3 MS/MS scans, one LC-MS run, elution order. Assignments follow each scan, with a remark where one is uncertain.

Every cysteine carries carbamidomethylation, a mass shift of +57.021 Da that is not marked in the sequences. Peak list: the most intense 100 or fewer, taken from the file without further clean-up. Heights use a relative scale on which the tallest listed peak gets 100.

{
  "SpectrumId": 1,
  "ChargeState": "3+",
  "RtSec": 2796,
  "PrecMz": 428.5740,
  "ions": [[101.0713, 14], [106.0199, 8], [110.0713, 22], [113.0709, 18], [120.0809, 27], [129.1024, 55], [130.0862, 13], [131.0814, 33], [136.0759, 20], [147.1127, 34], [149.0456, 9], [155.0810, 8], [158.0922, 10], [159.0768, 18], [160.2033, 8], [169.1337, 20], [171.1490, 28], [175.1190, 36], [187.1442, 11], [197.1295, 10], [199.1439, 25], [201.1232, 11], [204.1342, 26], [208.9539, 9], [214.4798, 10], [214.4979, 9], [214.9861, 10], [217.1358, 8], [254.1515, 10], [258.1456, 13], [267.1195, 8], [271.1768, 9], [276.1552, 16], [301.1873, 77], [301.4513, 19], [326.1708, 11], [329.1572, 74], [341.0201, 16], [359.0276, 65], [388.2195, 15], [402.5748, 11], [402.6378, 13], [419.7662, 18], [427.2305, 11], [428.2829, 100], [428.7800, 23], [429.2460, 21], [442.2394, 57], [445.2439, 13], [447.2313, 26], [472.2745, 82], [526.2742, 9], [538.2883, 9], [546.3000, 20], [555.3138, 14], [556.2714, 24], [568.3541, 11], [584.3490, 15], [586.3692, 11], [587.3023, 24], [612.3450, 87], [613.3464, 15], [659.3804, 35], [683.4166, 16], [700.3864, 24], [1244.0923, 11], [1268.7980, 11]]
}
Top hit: RGDIIGVQGSPGK
Conf.: confident, 99%
Alternative assignments: none found
Peak annotations: 101.0713 imm. Q, 129.1024 y1-H2O, 130.0862 y1-NH3, 147.1127 y1, 204.1342 y2, 301.1873 y3, 329.1572 b3, 388.2195 y4, 442.2394 b4, 445.2439 y5, 556.2714 y6-NH3, 584.3490 a6, 612.3450 b6, 613.3464 b6 isotope

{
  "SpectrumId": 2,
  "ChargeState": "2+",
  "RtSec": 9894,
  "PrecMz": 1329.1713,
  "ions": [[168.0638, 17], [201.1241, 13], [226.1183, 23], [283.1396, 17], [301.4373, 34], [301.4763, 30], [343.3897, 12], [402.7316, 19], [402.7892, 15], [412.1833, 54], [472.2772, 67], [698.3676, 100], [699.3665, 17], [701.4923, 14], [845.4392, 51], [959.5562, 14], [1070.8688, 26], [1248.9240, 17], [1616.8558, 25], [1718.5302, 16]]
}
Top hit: VDLTSNPQGEPLDVSFLFPEPVEK
Conf.: possible, 60%
Alternative assignments: none found
Peak annotations: 226.1183 int PQ, 283.1396 int PQG, 412.1833 int PQGE, 472.2772 y4, 698.3676 y6, 699.3665 y6 isotope, 845.4392 y7, 1616.8558 y14

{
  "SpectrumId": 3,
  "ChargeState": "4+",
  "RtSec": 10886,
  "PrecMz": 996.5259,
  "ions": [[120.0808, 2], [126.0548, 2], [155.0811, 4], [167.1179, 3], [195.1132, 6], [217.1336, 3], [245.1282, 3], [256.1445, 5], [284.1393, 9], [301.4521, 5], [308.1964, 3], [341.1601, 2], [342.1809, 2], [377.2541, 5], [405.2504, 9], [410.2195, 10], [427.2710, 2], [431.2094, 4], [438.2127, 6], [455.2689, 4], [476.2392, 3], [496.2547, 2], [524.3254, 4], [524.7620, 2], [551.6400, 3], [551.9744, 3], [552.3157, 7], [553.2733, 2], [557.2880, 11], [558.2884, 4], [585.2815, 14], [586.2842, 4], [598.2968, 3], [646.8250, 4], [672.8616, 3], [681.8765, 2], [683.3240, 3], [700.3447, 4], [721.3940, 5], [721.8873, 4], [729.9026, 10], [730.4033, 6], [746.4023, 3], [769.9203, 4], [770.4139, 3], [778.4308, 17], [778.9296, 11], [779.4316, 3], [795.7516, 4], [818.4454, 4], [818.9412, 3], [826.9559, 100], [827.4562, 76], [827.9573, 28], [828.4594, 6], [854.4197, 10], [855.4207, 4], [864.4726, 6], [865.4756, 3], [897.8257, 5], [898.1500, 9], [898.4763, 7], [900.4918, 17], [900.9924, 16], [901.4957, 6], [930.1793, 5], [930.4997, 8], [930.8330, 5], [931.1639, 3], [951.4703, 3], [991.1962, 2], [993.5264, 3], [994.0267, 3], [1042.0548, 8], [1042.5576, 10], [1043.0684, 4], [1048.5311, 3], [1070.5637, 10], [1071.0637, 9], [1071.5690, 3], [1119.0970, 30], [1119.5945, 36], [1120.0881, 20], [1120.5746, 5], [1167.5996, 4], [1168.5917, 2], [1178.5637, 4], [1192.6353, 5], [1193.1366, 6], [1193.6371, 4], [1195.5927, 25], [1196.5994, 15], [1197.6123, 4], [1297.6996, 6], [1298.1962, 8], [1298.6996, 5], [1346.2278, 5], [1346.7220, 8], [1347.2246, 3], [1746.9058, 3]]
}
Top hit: FPPPNFPGPPFPPPIFPGPWFPPPPPFRPPPFGPPR
Conf.: probable, 95%
Alternative assignments: PFPPNFPGPPFPPPIFPGPWFPPPPPFRPPPFGPPR [unlikely, 5%]
The peaks leave doubt about the order of one residue pair.
Peak annotations for the first candidate: 120.0808 imm. F, 155.0811 int PG, 167.1179 int PP-CO, 195.1132 int PP, 217.1336 a2, 245.1282 b2, 256.1445 int PW-CO, 284.1393 int PW, 308.1964 int PPI, 341.1601 int GPW, 342.1809 b3, 405.2504 int PPPI, 431.2094 int PWF, 438.2127 int PGPW, 496.2547 int PGPPF, 551.6400 y15 3+, 551.9744 y15 3+ isotope, 552.3157 int PPPIF, 553.2733 b5, 585.2815 int PGPWF, 586.2842 int PGPWF isotope, 672.8616 y12-NH3 2+, 683.3240 b6-NH3, 700.3447 b6, 721.3940 y13-NH3 2+, 729.9026 y13 2+, 730.4033 y13 2+ isotope, 746.4023 y20 3+, 769.9203 y14-NH3 2+, 778.4308 y14 2+, 778.9296 y14 2+ isotope, 779.4316 y14 2+ 2nd isotope, 818.4454 y15-NH3 2+, 818.9412 y15-NH3 2+ isotope, 826.9559 y15 2+, 827.4562 y15 2+ isotope, 827.9573 y15 2+ 2nd isotope, 828.4594 y15 2+ 3rd isotope, 854.4197 b8, 855.4207 b8 isotope, 864.4726 y8, 865.4756 y8 isotope, 897.8257 y24 3+, 900.4918 y16 2+, 900.9924 y16 2+ isotope, 901.4957 y16 2+ 2nd isotope, 930.1793 y25 3+, 951.4703 b9, 993.5264 y17 2+, 994.0267 y17 2+ isotope, 1042.0548 y18 2+, 1042.5576 y18 2+ isotope, 1043.0684 y18 2+ 2nd isotope, 1048.5311 b10, 1070.5637 y19 2+, 1071.0637 y19 2+ isotope, 1071.5690 y19 2+ 2nd isotope, 1119.0970 y20 2+, 1119.5945 y20 2+ isotope, 1120.0881 y20 2+ 2nd isotope, 1167.5996 a11, 1178.5637 b11-NH3, 1192.6353 y21 2+, 1193.1366 y21 2+ isotope, 1193.6371 y21 2+ 2nd isotope, 1195.5927 b11, 1196.5994 b11 isotope, 1197.6123 b11 2nd isotope, 1297.6996 y23 2+, 1298.1962 y23 2+ isotope, 1298.6996 y23 2+ 2nd isotope, 1346.2278 y24 2+, 1346.7220 y24 2+ isotope, 1347.2246 y24 2+ 2nd isotope, 1746.9058 b16

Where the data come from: organism=Sus scrofa domesticus. Digested with trypsin. Precursors were fragmented using HCD; instrument: Q Exactive HF.